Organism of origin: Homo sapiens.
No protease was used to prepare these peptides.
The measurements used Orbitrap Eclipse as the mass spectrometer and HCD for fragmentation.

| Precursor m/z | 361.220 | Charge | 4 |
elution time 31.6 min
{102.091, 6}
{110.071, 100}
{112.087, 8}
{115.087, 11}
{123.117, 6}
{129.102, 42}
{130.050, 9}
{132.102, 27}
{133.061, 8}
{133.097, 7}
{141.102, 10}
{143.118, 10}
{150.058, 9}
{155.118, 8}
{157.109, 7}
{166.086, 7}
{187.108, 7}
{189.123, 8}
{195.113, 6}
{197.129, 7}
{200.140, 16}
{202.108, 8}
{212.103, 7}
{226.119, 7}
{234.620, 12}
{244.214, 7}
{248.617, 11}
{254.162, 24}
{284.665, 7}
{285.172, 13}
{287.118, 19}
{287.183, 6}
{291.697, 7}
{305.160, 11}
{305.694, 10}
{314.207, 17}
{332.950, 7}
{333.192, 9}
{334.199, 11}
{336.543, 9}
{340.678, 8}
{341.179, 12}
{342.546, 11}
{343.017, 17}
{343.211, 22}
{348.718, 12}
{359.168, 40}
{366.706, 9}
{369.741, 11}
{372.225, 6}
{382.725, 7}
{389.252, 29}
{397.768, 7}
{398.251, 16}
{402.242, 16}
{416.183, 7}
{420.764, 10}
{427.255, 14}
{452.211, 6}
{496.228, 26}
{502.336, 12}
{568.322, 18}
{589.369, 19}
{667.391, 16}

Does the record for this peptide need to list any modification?
No modifications to list.

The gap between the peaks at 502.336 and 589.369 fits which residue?
Taking the difference yields 87.033, in agreement with serine (S), residue mass 87.032.

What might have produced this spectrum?
RPRLSKDSIRTL, probability 99%

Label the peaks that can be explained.
y_3: 389.252
y_1: 132.102
b_2: 254.162
y_5: 589.369
b_7^2+: 427.255
b_7^3+: 285.172
y_4: 502.336
b_6^2+: 369.741
b_5^2+: 305.694
R-NH3 immonium: 112.087
y_3-NH3: 372.225

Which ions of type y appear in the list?
y1, y3, y4 and y5.